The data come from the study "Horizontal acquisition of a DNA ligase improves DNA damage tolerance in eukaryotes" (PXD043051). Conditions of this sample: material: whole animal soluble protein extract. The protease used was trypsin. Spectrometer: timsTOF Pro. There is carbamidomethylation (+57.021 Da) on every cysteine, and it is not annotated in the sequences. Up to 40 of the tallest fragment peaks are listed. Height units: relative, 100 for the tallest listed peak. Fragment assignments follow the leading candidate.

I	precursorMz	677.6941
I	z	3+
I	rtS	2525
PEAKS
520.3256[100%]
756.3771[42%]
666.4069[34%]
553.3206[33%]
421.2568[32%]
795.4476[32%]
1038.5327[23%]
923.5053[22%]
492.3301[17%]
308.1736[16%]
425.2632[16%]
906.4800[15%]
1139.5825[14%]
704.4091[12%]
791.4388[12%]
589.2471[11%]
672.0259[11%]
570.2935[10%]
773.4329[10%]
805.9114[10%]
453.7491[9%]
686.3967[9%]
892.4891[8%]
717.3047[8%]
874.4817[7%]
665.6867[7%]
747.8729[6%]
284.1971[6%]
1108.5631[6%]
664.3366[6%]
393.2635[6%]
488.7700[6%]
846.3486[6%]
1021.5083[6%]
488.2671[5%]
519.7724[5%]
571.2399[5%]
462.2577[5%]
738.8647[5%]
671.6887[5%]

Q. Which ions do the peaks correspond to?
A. [(284.1971, "internal GLL"), (308.1736, "b3"), (393.2635, "a4"), (421.2568, "b4"), (425.2632, "y3"), (462.2577, "y7++"), (488.2671, "b10-H2O++"), (488.7700, "b10-H2O++ M+1"), (492.3301, "a5"), (519.7724, "y8++"), (520.3256, "b5"), (553.3206, "y4"), (570.2935, "y9++"), (589.2471, "internal PSSTTD"), (664.3366, "y11++"), (666.4069, "y5"), (671.6887, "prec-H2O+++"), (672.0259, "prec-H2O+++ M+1"), (686.3967, "b7-H2O"), (704.4091, "b7"), (756.3771, "y13++"), (773.4329, "b8-H2O"), (791.4388, "b8"), (795.4476, "y6"), (805.9114, "y14++"), (874.4817, "b9-H2O"), (892.4891, "b9"), (906.4800, "y7-NH3"), (923.5053, "y7"), (1021.5083, "y8-NH3"), (1038.5327, "y8"), (1108.5631, "b11"), (1139.5825, "y9")]

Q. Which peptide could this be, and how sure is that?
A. HGLLVPSSTTDQELQHIR (99%)

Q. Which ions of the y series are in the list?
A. y3, y4, y5, y6, y7, y8, y9, y11, y13 and y14.

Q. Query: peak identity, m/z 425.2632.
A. The identity of the m/z 425.2632 peak is y3: the last 3 residues (HIR), charge 1+.